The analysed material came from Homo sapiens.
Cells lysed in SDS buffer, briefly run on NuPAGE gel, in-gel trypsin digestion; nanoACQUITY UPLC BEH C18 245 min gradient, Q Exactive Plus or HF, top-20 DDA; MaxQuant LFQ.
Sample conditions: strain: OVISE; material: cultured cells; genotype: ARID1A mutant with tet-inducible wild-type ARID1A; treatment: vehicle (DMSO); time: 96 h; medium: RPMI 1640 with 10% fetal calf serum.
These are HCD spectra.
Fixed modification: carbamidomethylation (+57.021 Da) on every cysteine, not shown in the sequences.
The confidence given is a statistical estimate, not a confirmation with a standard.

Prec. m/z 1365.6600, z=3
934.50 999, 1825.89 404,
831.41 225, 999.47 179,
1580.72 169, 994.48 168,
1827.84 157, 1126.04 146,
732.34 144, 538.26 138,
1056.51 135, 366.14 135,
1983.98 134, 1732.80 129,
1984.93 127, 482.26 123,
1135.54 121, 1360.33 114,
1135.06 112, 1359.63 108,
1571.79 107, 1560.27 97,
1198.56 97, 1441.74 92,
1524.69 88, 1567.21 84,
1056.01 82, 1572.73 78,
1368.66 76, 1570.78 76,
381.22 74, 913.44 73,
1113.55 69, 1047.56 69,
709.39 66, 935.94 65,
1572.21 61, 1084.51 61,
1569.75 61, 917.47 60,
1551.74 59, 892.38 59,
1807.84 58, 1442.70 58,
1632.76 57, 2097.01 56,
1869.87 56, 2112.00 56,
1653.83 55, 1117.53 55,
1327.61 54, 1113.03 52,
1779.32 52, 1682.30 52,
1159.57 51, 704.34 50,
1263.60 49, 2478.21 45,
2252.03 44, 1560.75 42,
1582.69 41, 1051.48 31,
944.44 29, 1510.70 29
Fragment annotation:
- y3 +SFK, 381.22
- y4 +T, 482.26
- y6 +NL, 709.39
- y8 +PQ, 934.50
- y12, 1441.74
- y13 +E, 1570.78
- y16 +PGT, 1825.89
- y16^2, 913.44
- y18 +GT, 1983.98
- y19 +L, 2097.01
- y20^2 +Q[Deamidated], 1113.55
- y22^2 +YH, 1263.60
- y29^2, 1632.76
- y30^2 +V, 1682.30
- y32^2 +GH, 1779.32
- b5, 538.26
- b7 +GH, 732.34
- b8 +V, 831.41
- b9 +Y, 994.48
- b10 +G, 1051.48
- b11 +F, 1198.56
- b13 +GL, 1368.66
- b15 +SN, 1569.75
- b16 +Y, 1732.80
- b17 +H, 1869.87
- b19 +Q[Deamidated]L, 2112.00
- b19^2, 1056.51
- b21^2 +GT, 1135.54
- b25^2, 1327.61
- b28^2 +SCF, 1524.69
- y8-NH3, 917.47
- y16-H2O, 1807.84
- b15-H2O, 1551.74
- b21-H2O, 2252.03
- b29-H2O^2, 1572.21
- b29-NH3^2, 1572.73
- parent-H2O^3, 1359.63
- y13 13C, 1571.79
Leading candidate: AISHEGHVYGFGLSNYHQ[Deamidated]LGTPGTESCFIPQNLTSFK - tentative, 50%; or AISHEGHVYGFGLSNYHQLGTPGTESCFIPQNLTSFK via the M+1 peak - tentative, 45%
Species: Homo sapiens | Precursor neutral mass: 4093.958 Da